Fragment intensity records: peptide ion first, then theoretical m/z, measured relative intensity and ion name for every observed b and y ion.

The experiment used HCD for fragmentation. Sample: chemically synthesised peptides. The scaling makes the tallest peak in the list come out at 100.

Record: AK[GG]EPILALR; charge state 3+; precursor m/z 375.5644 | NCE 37
175.12 Th / 67 <y(1)>
270.64 Th / 2 <b(4) 2+>
288.20 Th / 19 <y(2)>
314.18 Th / 14 <b(2)>
359.24 Th / 74 <y(3)>
443.22 Th / 33 <b(3)>
472.32 Th / 100 <y(4)>
540.28 Th / 6 <b(4)>
585.41 Th / 8 <y(5)>
653.36 Th / 3 <b(5)>
682.46 Th / 9 <y(6)>

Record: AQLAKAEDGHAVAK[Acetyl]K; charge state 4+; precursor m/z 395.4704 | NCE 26
147.11 Th / 8 <y(1)>
200.10 Th / 39 <b(2)>
244.17 Th / 1 <y(4) 2+>
313.19 Th / 4 <b(3)>
317.22 Th / 9 <y(2)>
341.17 Th / 5 <b(10) 3+>
348.21 Th / 9 <y(6) 2+>
376.72 Th / 40 <y(7) 2+>
388.26 Th / 26 <y(3)>
399.22 Th / 32 <y(11) 3+>
422.90 Th / 38 <y(12) 3+>
434.24 Th / 18 <y(8) 2+>
460.59 Th / 100 <y(13) 3+>
487.32 Th / 28 <y(4)>
498.76 Th / 13 <y(9) 2+>
503.28 Th / 8 <y(14) 3+>
511.26 Th / 1 <b(10) 2+>
534.28 Th / 71 <y(10) 2+>
558.36 Th / 44 <y(5)>
598.33 Th / 42 <y(11) 2+>
633.84 Th / 28 <y(12) 2+>
695.42 Th / 1 <y(6)>
752.44 Th / 3 <y(7)>
867.47 Th / 4 <y(8)>
996.51 Th / 3 <y(9)>
1067.55 Th / 4 <y(10)>

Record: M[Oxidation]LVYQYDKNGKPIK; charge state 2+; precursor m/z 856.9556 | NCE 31
147.11 Th / 17 <y(1)>
261.13 Th / 69 <b(2)>
357.25 Th / 72 <y(3)>
360.20 Th / 100 <b(3)>
523.26 Th / 6 <b(4)>
542.37 Th / 10 <y(5)>
651.32 Th / 9 <b(5)>
656.41 Th / 11 <y(6)>
677.36 Th / 29 <y(11) 2+>
726.90 Th / 35 <y(12) 2+>
784.50 Th / 17 <y(7)>
899.53 Th / 20 <y(8)>
1062.59 Th / 45 <y(9)>
1190.65 Th / 23 <y(10)>
1353.72 Th / 76 <y(11)>
1356.66 Th / 13 <b(11)>
1452.78 Th / 16 <y(12)>

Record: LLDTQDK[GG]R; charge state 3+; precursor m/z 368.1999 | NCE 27
175.12 Th / 31 <y(1)>
209.13 Th / 4 <y(2) 2+>
227.18 Th / 35 <b(2)>
330.67 Th / 9 <y(4) 2+>
342.20 Th / 10 <b(3)>
381.20 Th / 31 <y(5) 2+>
417.26 Th / 93 <y(2)>
438.71 Th / 20 <y(6) 2+>
443.25 Th / 6 <b(4)>
495.25 Th / 14 <y(7) 2+>
532.28 Th / 100 <y(3)>
660.34 Th / 86 <y(4)>
686.34 Th / 3 <b(6)>
761.39 Th / 49 <y(5)>
876.42 Th / 37 <y(6)>

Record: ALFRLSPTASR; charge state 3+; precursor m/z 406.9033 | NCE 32
185.13 Th / 5 <b(2)>
262.15 Th / 2 <y(2)>
309.66 Th / 3 <y(6) 2+>
333.19 Th / 3 <y(3)>
444.26 Th / 6 <y(8) 2+>
488.30 Th / 11 <b(4)>
517.79 Th / 100 <y(9) 2+>
531.29 Th / 5 <y(5)>
574.33 Th / 19 <y(10) 2+>
601.38 Th / 3 <b(5)>
618.32 Th / 20 <y(6)>
731.40 Th / 10 <y(7)>

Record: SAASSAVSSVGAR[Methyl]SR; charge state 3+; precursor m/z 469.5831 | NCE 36
159.08 Th / 70 <b(2)>
175.12 Th / 8 <y(1)>
230.11 Th / 14 <b(3)>
262.15 Th / 4 <y(2)>
317.15 Th / 6 <b(4)>
330.20 Th / 3 <y(6) 2+>
373.72 Th / 6 <y(7) 2+>
417.23 Th / 28 <y(8) 2+>
466.77 Th / 47 <y(9) 2+>
502.29 Th / 40 <y(10) 2+>
545.80 Th / 57 <y(11) 2+>
560.33 Th / 5 <y(5)>
589.32 Th / 83 <y(12) 2+>
624.84 Th / 100 <y(13) 2+>
659.39 Th / 1 <y(6)>
660.35 Th / 5 <y(14) 2+>
746.43 Th / 4 <y(7)>
833.46 Th / 13 <y(8)>
932.53 Th / 3 <y(9)>

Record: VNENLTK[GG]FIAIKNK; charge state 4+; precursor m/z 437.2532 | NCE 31
147.11 Th / 13 <y(1)>
214.12 Th / 18 <b(2)>
251.67 Th / 6 <y(4) 2+>
261.16 Th / 45 <y(2)>
287.19 Th / 16 <y(5) 2+>
343.16 Th / 5 <b(3)>
343.73 Th / 10 <y(6) 2+>
389.25 Th / 44 <y(3)>
392.91 Th / 4 <y(9) 3+>
417.27 Th / 11 <y(7) 2+>
457.20 Th / 8 <b(4)>
502.33 Th / 35 <y(4)>
538.33 Th / 30 <y(8) 2+>
570.29 Th / 6 <b(5)>
573.37 Th / 100 <y(5)>
588.86 Th / 35 <y(9) 2+>
645.40 Th / 23 <y(10) 2+>
686.46 Th / 28 <y(6)>
702.42 Th / 27 <y(11) 2+>
743.42 Th / 5 <b(12) 2+>
766.94 Th / 10 <y(12) 2+>
833.52 Th / 30 <y(7)>

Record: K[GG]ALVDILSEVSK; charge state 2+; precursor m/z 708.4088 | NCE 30
147.11 Th / 8 <y(1)>
234.14 Th / 29 <y(2)>
314.18 Th / 47 <b(2)>
333.21 Th / 13 <y(3)>
427.27 Th / 63 <b(3)>
434.27 Th / 2 <b(7) 2+>
462.26 Th / 8 <y(4)>
477.78 Th / 2 <b(8) 2+>
526.33 Th / 32 <b(4)>
542.31 Th / 1 <b(9) 2+>
549.29 Th / 25 <y(5)>
591.84 Th / 1 <b(10) 2+>
641.36 Th / 12 <b(5)>
662.37 Th / 25 <y(6)>
754.45 Th / 15 <b(6)>
775.46 Th / 19 <y(7)>
867.53 Th / 12 <b(7)>
890.48 Th / 72 <y(8)>
954.56 Th / 4 <b(8)>
989.55 Th / 72 <y(9)>
1083.60 Th / 11 <b(9)>
1102.64 Th / 100 <y(10)>
1173.67 Th / 26 <y(11)>
1182.67 Th / 9 <b(10)>
1269.70 Th / 2 <b(11)>

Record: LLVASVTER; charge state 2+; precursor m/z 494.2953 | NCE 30
227.18 Th / 94 <b(2)>
326.24 Th / 16 <b(3)>
381.21 Th / 3 <y(7) 2+>
397.28 Th / 2 <b(4)>
405.21 Th / 8 <y(3)>
504.28 Th / 10 <y(4)>
591.31 Th / 51 <y(5)>
662.35 Th / 84 <y(6)>
761.42 Th / 100 <y(7)>
874.50 Th / 8 <y(8)>

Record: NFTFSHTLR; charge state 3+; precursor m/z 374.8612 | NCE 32
175.12 Th / 38 <y(1)>
195.13 Th / 1 <y(3) 2+>
262.12 Th / 3 <b(2)>
263.66 Th / 69 <y(4) 2+>
288.20 Th / 28 <y(2)>
307.17 Th / 68 <y(5) 2+>
380.71 Th / 58 <y(6) 2+>
389.25 Th / 91 <y(3)>
431.23 Th / 17 <y(7) 2+>
526.31 Th / 48 <y(4)>
613.34 Th / 100 <y(5)>
760.41 Th / 22 <y(6)>
861.46 Th / 5 <y(7)>

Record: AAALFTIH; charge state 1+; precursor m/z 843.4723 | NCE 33
143.08 Th / 6 <b(2)>
156.08 Th / 100 <y(1)>
214.12 Th / 66 <b(3)>
269.16 Th / 51 <y(2)>
327.20 Th / 48 <b(4)>
370.21 Th / 36 <y(3)>
474.27 Th / 13 <b(5)>
517.28 Th / 26 <y(4)>
575.32 Th / 22 <b(6)>
630.36 Th / 9 <y(5)>
701.40 Th / 5 <y(6)>

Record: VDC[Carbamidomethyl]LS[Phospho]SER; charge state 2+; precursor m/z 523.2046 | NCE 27
175.12 Th / 31 <y(1)>
215.10 Th / 82 <b(2)>
304.16 Th / 34 <y(2)>
375.13 Th / 100 <b(3)>
416.16 Th / 98 <y(6) 2+>
473.67 Th / 30 <y(7) 2+>
488.22 Th / 9 <b(4)>
558.19 Th / 92 <y(4)>
671.28 Th / 77 <y(5)>
831.31 Th / 71 <y(6)>
946.33 Th / 97 <y(7)>

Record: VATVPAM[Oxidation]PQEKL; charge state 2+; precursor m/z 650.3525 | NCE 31
132.10 Th / 1 <y(1)>
171.11 Th / 16 <b(2)>
260.20 Th / 4 <y(2)>
272.16 Th / 36 <b(3)>
371.23 Th / 4 <b(4)>
389.24 Th / 2 <y(3)>
465.24 Th / 41 <y(8) 2+>
468.28 Th / 1 <b(5)>
514.78 Th / 5 <y(9) 2+>
614.35 Th / 22 <y(5)>
761.39 Th / 4 <y(6)>
832.42 Th / 15 <y(7)>
911.47 Th / 2 <b(9)>
929.48 Th / 100 <y(8)>
1028.54 Th / 4 <y(9)>
1129.59 Th / 5 <y(10)>
1200.63 Th / 1 <y(11)>

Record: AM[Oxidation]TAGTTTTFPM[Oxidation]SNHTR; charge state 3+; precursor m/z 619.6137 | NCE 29
175.12 Th / 3 <y(1)>
219.08 Th / 33 <b(2)>
276.17 Th / 6 <y(2)>
320.13 Th / 16 <b(3)>
391.16 Th / 3 <b(4)>
413.23 Th / 5 <y(3)>
429.70 Th / 59 <y(7) 2+>
503.23 Th / 15 <y(8) 2+>
527.27 Th / 4 <y(4)>
553.76 Th / 4 <y(9) 2+>
604.28 Th / 9 <y(10) 2+>
614.30 Th / 13 <y(5)>
654.80 Th / 12 <y(11) 2+>
705.33 Th / 6 <y(12) 2+>
733.84 Th / 25 <y(13) 2+>
761.34 Th / 9 <y(6)>
769.36 Th / 19 <y(14) 2+>
819.88 Th / 34 <y(15) 2+>
858.39 Th / 100 <y(7)>
1005.46 Th / 25 <y(8)>
1106.50 Th / 15 <y(9)>
1207.55 Th / 8 <y(10)>
1308.60 Th / 4 <y(11)>